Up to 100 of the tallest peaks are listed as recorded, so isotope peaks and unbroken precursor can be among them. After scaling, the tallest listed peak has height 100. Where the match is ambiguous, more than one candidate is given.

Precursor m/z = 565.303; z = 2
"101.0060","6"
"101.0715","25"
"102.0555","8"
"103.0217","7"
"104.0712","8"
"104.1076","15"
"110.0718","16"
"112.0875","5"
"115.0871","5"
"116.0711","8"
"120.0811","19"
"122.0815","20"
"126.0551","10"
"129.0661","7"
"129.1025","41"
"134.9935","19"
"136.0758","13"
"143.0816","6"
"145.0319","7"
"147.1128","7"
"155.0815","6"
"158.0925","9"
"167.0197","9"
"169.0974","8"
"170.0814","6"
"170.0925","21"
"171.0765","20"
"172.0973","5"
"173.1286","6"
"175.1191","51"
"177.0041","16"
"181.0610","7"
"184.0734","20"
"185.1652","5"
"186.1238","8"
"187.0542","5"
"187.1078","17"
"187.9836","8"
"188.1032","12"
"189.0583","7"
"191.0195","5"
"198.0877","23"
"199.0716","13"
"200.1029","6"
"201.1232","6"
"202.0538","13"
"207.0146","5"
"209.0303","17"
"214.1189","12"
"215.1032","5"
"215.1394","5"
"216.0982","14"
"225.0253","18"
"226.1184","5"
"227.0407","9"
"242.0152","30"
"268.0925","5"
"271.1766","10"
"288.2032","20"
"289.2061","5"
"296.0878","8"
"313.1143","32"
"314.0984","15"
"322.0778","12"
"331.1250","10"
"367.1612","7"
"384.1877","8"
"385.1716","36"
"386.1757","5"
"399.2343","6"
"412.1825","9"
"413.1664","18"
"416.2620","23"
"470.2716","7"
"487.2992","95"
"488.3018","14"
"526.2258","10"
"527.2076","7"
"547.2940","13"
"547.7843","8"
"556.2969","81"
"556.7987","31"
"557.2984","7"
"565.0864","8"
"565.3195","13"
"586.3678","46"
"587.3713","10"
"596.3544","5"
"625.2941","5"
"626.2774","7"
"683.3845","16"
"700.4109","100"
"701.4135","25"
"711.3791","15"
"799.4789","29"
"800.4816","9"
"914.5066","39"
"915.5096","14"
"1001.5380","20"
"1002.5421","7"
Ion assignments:
  175.1191 y1
  288.2032 y2
  416.2620 y3
  487.2992 y4
  586.3678 y5
  700.4109 y6
  799.4789 y7
  914.5066 y8
  1001.5380 y9
  216.0982 b2
  331.1250 b3
  158.0925 y1-NH3
  271.1766 y2-NH3
  399.2343 y3-NH3
  470.2716 y4-NH3
  683.3845 y6-NH3
  198.0877 b2-H2O
  199.0716 b2-NH3
  313.1143 b3-H2O
  314.0984 b3-NH3
  412.1825 b4-H2O
  413.1664 b4-NH3
  526.2258 b5-H2O
  527.2076 b5-NH3
  625.2941 b6-H2O
  626.2774 b6-NH3
  101.0715 a1
  188.1032 a2
  556.2969 precursor-H2O++
  186.1238 VN-CO internal
  187.1078 DV-CO internal
  200.1029 AQ internal
  214.1189 VN internal
  215.1032 DV internal
  112.0875 immonium R-NH3
  289.2061 y2 isotope
  488.3018 y4 isotope
  556.7987 precursor-H2O++ isotope
  557.2984 precursor-H2O++ 2nd isotope
  587.3713 y5 isotope
  701.4135 y6 isotope
  800.4816 y7 isotope
  915.5096 y8 isotope
  1002.5421 y9 isotope
Leading candidate: QSDVNVAQLR
Probability: 99%
Elemental formula: C46H80N16O17
Backbone bonds with an ion: 9 of 9
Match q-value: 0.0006
Order taken from the database: none

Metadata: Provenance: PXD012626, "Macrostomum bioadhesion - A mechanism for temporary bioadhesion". The origin of the sample is Macrostomum lignano. Experimental condition: strain: DV1. Enzymatic digestion was performed using trypsin. Run on Q Exactive, fragmented with HCD.